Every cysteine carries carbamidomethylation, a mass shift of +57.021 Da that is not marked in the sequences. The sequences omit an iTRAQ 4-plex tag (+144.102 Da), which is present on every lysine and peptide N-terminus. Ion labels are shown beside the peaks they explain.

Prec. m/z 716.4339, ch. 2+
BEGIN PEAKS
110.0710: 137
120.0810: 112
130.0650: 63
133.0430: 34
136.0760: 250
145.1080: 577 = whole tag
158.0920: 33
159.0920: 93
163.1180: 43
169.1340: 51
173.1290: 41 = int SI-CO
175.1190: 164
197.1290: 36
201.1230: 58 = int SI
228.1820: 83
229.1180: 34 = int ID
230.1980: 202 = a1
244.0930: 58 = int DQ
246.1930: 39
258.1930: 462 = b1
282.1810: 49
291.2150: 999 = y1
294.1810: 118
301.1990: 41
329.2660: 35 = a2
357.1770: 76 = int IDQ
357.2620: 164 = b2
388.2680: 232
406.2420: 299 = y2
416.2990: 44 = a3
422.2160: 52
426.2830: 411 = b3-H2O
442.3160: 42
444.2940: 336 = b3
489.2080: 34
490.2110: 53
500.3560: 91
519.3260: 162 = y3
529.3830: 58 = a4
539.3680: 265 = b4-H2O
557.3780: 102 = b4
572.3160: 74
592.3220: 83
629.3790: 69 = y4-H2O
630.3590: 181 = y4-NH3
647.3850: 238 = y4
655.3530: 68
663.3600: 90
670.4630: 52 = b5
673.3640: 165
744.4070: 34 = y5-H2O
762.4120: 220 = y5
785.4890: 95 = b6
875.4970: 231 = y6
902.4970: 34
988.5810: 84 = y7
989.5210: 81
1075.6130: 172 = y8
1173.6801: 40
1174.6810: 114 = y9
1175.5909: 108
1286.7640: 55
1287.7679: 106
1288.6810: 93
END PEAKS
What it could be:
* LVSIIDQIDK (99%)
Modifications: only the fixed ones; Error: -3.9 ppm; Intensity explained: 67%; Bond coverage: 9 of 9; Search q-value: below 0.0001; Species: Mus musculus; Order taken from the database: none

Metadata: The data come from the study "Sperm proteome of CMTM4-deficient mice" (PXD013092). organism=Mus musculus. Conditions of this sample: material: sperm; itraq mix: Cmtm4 knockout and wild type. Enzyme used for proteolysis: trypsin. For these measurements the instrument was Q Exactive.